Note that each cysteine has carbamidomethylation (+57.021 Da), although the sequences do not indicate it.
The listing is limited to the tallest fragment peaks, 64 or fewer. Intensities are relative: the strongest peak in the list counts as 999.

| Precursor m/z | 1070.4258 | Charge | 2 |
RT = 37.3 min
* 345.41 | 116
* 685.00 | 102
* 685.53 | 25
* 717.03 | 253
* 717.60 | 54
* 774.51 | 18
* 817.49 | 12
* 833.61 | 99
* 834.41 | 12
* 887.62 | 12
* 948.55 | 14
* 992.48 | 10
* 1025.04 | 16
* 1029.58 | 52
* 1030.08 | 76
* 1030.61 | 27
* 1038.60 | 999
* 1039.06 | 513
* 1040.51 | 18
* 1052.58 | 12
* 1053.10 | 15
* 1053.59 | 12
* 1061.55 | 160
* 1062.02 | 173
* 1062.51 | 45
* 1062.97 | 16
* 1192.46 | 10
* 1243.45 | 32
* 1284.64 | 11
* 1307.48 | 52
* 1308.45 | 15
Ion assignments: [(345.41, "y3"), (717.03, "y12++"), (833.61, "y7"), (948.55, "y8"), (1061.55, "prec-H2O++"), (1307.48, "b11"), (1308.45, "b11 isotope")]
Leading candidate: (ac)-SNGYEDHM(ox)AEDCRGDIGR [90%]
Chemical formula: C83H126N28O35S2
Monoisotopic mass: 2138.8382 Da
Precursor error: -0.5 ppm
Backbone bonds with an ion: 4 of 17
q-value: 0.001
Protein's organism: Homo sapiens
Measured neutral mass: 2138.837 Da

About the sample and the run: Taxonomy: Homo sapiens. The digestion used trypsin. Recorded with HCD fragmentation (instrument: Orbitrap Fusion Lumos). MS2 resolution: low (0.5 m/z tolerance).